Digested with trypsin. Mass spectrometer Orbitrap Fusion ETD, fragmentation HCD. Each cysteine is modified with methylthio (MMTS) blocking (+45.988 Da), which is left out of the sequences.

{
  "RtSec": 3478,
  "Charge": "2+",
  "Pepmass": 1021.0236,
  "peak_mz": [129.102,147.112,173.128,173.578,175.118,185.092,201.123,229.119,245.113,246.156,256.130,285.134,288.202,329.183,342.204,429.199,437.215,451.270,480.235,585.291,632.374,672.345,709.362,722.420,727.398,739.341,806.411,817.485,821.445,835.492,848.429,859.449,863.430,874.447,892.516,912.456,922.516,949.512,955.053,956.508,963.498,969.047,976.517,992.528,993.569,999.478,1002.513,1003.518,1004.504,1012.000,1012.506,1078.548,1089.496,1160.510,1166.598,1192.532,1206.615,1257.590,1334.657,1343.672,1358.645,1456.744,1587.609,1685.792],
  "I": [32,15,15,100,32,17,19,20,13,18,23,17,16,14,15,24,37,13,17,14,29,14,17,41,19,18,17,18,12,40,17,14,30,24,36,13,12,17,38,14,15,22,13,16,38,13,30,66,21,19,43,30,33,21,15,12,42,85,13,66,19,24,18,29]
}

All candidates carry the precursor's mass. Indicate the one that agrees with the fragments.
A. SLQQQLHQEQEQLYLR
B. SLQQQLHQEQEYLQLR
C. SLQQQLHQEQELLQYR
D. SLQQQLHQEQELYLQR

The answer is A. Matched b and y fragment ions: 15 for A, 13 for B, 12 for C and 12 for D.

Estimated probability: 0.99
Marked peaks: a_2 = 173.13; y_1 = 175.12; b_2 = 201.12; y_2 = 288.20; b_3 = 329.18; y_3 = 451.27; b_5 = 585.29; y_10^2+ = 672.35; b_12^2+ = 739.34; y_6 = 821.45; y_13-NH3^2+ = 848.43; y_14-NH3^2+ = 912.46; y_7 = 949.51; b_8 = 963.50; p-NH3^2+ = 1012.51; y_8 = 1078.55; y_9 = 1206.62; y_10 = 1343.67; y_11 = 1456.74